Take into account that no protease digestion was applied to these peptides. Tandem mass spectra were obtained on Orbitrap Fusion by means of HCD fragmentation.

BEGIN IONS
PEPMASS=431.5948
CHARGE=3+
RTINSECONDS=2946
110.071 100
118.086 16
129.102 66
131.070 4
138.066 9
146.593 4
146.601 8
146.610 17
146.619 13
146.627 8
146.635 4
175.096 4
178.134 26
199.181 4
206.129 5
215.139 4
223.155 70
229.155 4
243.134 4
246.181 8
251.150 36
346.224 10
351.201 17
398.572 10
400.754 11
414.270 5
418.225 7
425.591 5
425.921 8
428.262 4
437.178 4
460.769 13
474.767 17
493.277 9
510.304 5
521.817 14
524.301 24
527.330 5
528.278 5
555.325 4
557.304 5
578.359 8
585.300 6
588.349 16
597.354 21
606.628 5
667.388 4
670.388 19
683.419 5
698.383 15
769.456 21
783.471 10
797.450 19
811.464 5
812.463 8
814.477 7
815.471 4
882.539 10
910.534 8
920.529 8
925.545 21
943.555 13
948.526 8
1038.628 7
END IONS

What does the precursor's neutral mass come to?
1291.763 Da; that is (m/z − 1.00728) times 3.

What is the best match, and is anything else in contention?
HILEERGLVKV
Estimated confidence: 99%

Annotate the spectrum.
110.071 [imm H], 223.155 [a2], 251.150 [b2], 524.301 [b9^2], 474.767 [b8^2], 118.086 [y1], 588.349 [b10^2], 521.817 [y9^2], 400.754 [y7^2], 783.471 [y7-NH3], 346.224 [b3-H2O], 493.277 [b4], 246.181 [y2], 578.359 [y10^2], 920.529 [a8], 425.921 [precursor-NH3^3], 948.526 [b8], 418.225 [b7^2], 425.591 [precursor-H2O^3], 528.278 [LEER internal], 229.155 [y2-NH3], 243.134 [LE internal], 215.139 [LE-CO internal]

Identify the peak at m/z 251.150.
m/z 251.150 is labelled b2, which refers to the first 2 residues (HI), charge 1+.

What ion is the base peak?
The signal at m/z 110.071 corresponds to imm H, namely the immonium ion of histidine.